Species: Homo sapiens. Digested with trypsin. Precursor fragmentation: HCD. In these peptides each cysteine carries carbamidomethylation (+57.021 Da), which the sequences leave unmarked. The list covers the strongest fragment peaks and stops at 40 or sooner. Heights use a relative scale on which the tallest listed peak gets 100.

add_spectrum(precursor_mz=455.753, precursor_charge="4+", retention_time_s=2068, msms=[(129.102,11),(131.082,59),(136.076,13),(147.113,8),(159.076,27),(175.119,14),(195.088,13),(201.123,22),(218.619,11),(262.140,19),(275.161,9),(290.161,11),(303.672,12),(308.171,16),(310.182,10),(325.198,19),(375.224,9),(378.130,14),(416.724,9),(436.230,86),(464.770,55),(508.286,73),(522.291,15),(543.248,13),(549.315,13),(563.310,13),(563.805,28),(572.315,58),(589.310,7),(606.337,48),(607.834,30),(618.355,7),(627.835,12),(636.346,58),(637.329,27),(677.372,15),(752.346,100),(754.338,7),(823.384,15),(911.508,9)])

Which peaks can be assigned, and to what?
ion	m/z
y1 +R	175.119
y6	618.355
y9(2+) +PGR	464.770
y9(3+)	310.182
y10(2+) +S	508.286
y11(2+) +Q	572.315
y12(2+) +A	607.834
y13(2+) +G	636.346
b2 +HG	195.088
b3 +L	308.171
b4 +Q	436.230
b4(2+)	218.619
b5 +L	549.315
b5(2+)	275.161
b6 +G	606.337
b6(2+)	303.672
b7 +A	677.372
y9-NH3	911.508
y11-H2O(2+)	563.310
y11-NH3(2+)	563.805
y13-NH3(2+)	627.835
b3-H2O	290.161
b6-NH3	589.310
internal GT-CO	131.082
internal GT	159.076

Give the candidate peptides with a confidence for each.
HGLQLGAQSPGRGTTLAR
Certainty: 99%

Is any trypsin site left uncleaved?
After R12; 1 in total.

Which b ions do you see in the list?
b2, b3, b4, b5, b6 and b7.

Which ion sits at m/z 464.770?
The m/z 464.770 peak is y9(2+), meaning the last 9 residues (PGRGTTLAR), charge 2+.